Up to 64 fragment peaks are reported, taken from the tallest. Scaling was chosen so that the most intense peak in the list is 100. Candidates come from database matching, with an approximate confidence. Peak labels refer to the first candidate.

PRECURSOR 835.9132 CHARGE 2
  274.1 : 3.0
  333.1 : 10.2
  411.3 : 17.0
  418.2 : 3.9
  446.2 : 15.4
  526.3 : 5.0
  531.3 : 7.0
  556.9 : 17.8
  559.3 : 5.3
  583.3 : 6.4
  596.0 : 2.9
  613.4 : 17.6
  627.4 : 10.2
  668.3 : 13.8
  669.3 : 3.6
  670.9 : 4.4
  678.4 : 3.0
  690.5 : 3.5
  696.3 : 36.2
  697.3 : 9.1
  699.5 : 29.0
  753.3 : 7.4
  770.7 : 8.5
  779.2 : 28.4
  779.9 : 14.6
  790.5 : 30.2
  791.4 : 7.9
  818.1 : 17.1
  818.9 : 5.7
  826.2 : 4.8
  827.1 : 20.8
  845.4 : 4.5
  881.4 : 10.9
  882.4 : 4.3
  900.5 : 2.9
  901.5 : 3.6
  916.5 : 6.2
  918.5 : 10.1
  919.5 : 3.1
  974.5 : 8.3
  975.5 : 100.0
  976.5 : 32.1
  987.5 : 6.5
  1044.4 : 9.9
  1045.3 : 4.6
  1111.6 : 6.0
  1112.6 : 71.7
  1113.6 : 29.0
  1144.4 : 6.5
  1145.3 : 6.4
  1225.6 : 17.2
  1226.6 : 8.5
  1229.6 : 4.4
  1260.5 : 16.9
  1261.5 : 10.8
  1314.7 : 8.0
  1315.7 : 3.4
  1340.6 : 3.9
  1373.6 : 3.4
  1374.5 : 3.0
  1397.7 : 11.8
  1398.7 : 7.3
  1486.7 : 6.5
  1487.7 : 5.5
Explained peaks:
- 411.3: y3+ +LLR(+10)
- 526.3: y4+ +D
- 627.4: y5+ +T
- 790.5: y6+ +Y
- 918.5: y7+ +Q
- 975.5: y8+ +G
- 1112.6: y9+ +H
- 556.9: y9++
- 1225.6: y10+ +I
- 613.4: y10++
- 1340.6: y11+ +D
- 670.9: y11++
- 1397.7: y12+ +G
- 699.5: y12++
- 779.9: y13++ +C(cam)
- 274.1: b2+ +IC(cam)
- 446.2: b4+ +GD
- 559.3: b5+ +I
- 696.3: b6+ +H
- 753.3: b7+ +G
- 881.4: b8+ +Q
- 1044.4: b9+ +Y
- 1260.5: b11+ +TD
- 1373.6: b12+ +L
- 1486.7: b13+ +L
- 900.5: y7-H2O+
- 901.5: y7-NH3+
- 678.4: b6-H2O+
- 418.2: a4+
- 531.3: a5+
- 668.3: a6+
- 827.1: parent-H2O++
- 697.3: b6+ isotope
- 791.4: y6+ isotope
- 882.4: b8+ isotope
- 919.5: y7+ isotope
- 976.5: y8+ isotope
- 1045.3: b9+ isotope
- 1113.6: y9+ isotope
- 1226.6: y10+ isotope
- 1261.5: b11+ isotope
- 1374.5: b12+ isotope
- 1398.7: y12+ isotope
- 1487.7: b13+ isotope
Peptide call: IC(cam)GDIHGQYTDLLR(+10)
Confidence: secure
Next best: none
Mods: carbamidomethylation on C2 and a heavy SILAC label on R14
Mass error: -0.2 ppm
Share of listed intensity explained: 81%
Bond coverage: 13 of 13
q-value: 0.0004
Protein: Serine/threonine-protein phosphatase PP1-beta catalytic subunit (PPP1CB, P62140)
Protein's organism: Homo sapiens
Observed mass: 1669.812 Da
Stretches of unproven order: none

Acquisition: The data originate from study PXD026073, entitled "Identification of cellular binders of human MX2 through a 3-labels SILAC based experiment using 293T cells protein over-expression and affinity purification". Sample: Homo sapiens. Sample conditions: strain: 293T; material: cell lysate; extract: streptavidin affinity purification. Digestion of the proteins employed trypsin. Measurements were performed with LTQ Orbitrap Velos as the instrument. Fragment m/z values are accurate only to about 0.5.